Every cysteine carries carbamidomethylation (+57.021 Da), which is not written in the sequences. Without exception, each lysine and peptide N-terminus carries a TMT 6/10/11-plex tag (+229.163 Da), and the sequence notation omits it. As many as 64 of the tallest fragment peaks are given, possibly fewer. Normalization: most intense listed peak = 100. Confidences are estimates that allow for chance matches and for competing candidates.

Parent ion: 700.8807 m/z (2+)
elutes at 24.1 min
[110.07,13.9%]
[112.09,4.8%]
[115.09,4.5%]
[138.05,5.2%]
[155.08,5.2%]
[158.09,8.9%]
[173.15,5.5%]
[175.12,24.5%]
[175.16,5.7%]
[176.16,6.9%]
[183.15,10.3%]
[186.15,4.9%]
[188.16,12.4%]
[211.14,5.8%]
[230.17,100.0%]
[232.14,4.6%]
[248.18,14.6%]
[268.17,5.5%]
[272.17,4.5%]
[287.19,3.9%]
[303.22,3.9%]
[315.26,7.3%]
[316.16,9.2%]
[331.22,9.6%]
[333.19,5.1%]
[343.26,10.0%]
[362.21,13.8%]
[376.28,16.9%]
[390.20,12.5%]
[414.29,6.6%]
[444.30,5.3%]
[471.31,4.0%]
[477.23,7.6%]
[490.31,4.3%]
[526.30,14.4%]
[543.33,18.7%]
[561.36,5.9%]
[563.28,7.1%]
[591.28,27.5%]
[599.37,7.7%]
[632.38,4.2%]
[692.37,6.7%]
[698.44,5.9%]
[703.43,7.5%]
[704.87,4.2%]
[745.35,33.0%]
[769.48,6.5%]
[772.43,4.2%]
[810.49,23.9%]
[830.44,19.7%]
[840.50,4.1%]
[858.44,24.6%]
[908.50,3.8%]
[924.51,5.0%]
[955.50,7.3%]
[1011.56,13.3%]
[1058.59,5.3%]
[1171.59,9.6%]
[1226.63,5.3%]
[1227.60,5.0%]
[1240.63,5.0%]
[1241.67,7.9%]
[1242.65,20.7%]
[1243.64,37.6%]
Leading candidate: CSNPGIPIGTR (very strong, 99%)
Mods: only the fixed ones
Elemental formula: C56[13C]4H102N17[15N]O18S
Explained intensity: 55%
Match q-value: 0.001
From protein: Complement factor B (CFB, P00751)
Location: 165-175
Taxon: Homo sapiens
Cleavage: one end was not made by the enzyme
Order not shown by the fragments: P4-G5, G9-T10
Annotated peaks:
mz,ion
112.09,imm. R-NH3
158.09,y1-NH3
175.12,y1
230.17,intact tag
268.17,PGI internal
272.17,y5^2
316.16,y3-NH3
333.19,y3
362.21,a1
390.20,b1
477.23,b2
526.30,y5-NH3
543.33,y5
563.28,a3
591.28,b3
692.37,prec-NH3^2
745.35,b5
810.49,y8
830.44,a6
858.44,b6
955.50,b7
1011.56,y10
1226.63,b10

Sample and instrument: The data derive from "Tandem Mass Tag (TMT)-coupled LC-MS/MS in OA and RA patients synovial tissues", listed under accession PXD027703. Sample species: Homo sapiens. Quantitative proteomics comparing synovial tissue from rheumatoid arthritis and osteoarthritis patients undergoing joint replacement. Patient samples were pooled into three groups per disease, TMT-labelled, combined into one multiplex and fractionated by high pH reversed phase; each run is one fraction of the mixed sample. Experimental condition: run type: fraction series; material: synovial tissue; mixed groups: rheumatoid arthritis pools and osteoarthritis pools; extract: high pH reversed-phase peptide fraction. Proteins were cut into peptides with trypsin. Acquisition: HCD on Q Exactive.